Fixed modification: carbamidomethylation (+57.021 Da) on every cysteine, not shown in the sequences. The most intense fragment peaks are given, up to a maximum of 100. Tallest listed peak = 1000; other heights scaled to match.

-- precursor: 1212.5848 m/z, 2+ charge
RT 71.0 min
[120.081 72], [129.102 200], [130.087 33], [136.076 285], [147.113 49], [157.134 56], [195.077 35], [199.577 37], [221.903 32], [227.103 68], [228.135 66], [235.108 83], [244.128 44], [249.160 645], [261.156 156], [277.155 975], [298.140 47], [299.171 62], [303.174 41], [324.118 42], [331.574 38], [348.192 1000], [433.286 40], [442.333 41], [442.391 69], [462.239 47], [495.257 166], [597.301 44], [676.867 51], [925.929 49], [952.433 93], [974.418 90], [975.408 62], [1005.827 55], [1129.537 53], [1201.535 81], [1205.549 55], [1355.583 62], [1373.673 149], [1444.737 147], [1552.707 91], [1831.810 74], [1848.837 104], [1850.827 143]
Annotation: 348.192 b3+ | 277.155 b2+ | 249.160 a2+ | 136.076 Imm-Y | 129.102 y1-H2O+ | 495.257 y4+ | 261.156 y2+ | 1552.707 y15+ | 974.418 y9+ | 235.108 internal-YA | 120.081 Imm-F | 227.103 internal-PE | 228.135 internal-IN | 299.171 internal-AIN | 147.113 y1+ | 298.140 internal-PEA | 244.128 y2-NH3+ | 130.087 y1-NH3+
Rank 1: LYAINPEAGFFGVAPGTSDFSNK, carrying a sodium ion in place of a proton (+21.982 Da) at an undetermined site (tentative)
Measured neutral mass: 2423.155 Da

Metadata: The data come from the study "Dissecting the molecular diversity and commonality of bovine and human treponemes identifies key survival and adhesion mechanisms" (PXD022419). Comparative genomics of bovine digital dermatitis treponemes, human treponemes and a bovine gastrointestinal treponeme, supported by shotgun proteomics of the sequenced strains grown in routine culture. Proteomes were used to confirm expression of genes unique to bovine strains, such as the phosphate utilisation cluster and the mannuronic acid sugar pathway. Sample details: material: cell pellet. Protease: trypsin. Analysis was carried out on Q Exactive.